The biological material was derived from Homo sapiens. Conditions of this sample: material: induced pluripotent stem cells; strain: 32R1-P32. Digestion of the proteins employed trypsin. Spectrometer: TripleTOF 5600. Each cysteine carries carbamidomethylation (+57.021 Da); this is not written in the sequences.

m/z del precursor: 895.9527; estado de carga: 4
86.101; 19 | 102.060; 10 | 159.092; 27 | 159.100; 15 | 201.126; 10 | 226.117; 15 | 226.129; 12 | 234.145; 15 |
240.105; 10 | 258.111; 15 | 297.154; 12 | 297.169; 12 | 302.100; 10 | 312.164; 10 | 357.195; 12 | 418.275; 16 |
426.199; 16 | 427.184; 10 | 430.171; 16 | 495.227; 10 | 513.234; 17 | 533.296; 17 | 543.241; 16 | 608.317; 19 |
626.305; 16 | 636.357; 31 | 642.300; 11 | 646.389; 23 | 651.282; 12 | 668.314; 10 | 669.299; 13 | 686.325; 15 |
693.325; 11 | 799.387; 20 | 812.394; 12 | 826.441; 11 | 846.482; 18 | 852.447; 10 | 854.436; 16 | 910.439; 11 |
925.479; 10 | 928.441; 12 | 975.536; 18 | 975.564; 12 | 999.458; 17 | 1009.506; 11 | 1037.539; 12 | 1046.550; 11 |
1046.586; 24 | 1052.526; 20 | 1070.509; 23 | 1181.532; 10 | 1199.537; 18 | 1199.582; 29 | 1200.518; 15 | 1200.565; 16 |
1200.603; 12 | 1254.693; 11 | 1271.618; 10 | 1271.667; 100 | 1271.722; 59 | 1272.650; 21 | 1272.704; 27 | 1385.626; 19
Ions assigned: 234.15 (y(2) +SK), 533.30 (y(5) +DAL), 646.39 (y(6) +L), 846.48 (y(8) +SI), 975.54 (y(9) +E), 1046.59 (y(10) +A), 1271.67 (y(12) +PQ), 636.36 (y(12)(2+)), 799.39 (b(8)), 928.44 (b(9) +E), 999.46 (b(10) +A), 1070.51 (b(11) +A), 1199.54 (b(12) +E), 1385.63 (b(13) +W), 201.13 (y(4)-17(2+)), 910.44 (b(9)-18), 1181.53 (b(12)-18), 297.15 (internal-PQA), 302.10 (internal-GDE), 426.20 (internal-PQAE), 159.09 (imm. W)
Proposed sequence: LGGDNTQLEAAEWLGLLGDEQVPQAESILDALSK
Confidence: probable
Mods: none
Elemental formula: C156H250N40O56
Calculated mass: 3579.7944 Da
Mass error: -3.6 ppm
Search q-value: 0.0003
From protein: Alpha-aminoadipic semialdehyde synthase, mitochondrial (AASS, Q9UDR5)
Residues: 787-820
Observed mass: 3579.782 Da